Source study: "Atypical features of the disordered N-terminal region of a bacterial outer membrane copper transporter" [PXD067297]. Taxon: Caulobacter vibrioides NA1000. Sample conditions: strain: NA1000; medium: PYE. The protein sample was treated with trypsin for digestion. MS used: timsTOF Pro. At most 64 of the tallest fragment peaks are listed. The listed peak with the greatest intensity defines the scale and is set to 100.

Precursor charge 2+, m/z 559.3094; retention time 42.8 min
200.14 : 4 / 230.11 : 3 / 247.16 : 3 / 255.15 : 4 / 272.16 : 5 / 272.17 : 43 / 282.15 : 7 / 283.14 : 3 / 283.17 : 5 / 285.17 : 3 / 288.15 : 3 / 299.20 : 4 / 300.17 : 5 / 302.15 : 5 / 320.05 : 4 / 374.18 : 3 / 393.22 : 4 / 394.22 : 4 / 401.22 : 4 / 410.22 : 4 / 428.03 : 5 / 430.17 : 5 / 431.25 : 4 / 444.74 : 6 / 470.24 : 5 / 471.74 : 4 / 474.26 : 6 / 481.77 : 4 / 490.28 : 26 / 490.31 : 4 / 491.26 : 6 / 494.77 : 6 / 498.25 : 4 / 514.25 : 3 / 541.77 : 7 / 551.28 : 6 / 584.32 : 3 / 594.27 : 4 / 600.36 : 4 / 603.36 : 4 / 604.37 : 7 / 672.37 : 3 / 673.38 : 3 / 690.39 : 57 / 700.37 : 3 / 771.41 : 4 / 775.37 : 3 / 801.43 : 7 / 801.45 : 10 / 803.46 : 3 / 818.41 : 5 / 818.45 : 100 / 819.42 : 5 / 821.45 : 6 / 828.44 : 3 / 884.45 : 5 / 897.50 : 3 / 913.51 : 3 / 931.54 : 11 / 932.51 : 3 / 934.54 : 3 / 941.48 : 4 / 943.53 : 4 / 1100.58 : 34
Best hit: WIQSLPFAR
Confidence: high, 99%
Close rivals: none
PTMs: none; Formula: C54H80N14O12; Calculated monoisotopic mass: 1116.6080 Da; Error: -3.4 ppm; Cleavages seen: 6 of 8; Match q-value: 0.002; Protein match: AIM24 family protein (CCNA_01172, A0A0H3C5S8); Protein positions: 240-248; Cleavage: one end was not made by the enzyme
Fragment matches: 272.17 is a2, 300.17 is b2, 393.22 is y3, 401.22 is y7-17^2+, 410.22 is b3-18, 490.28 is y4, 603.36 is y5, 672.37 is y6-18, 673.38 is y6-17, 690.39 is y6, 801.43 is y7-17, 818.45 is y7, 913.51 is y8-18, 931.54 is y8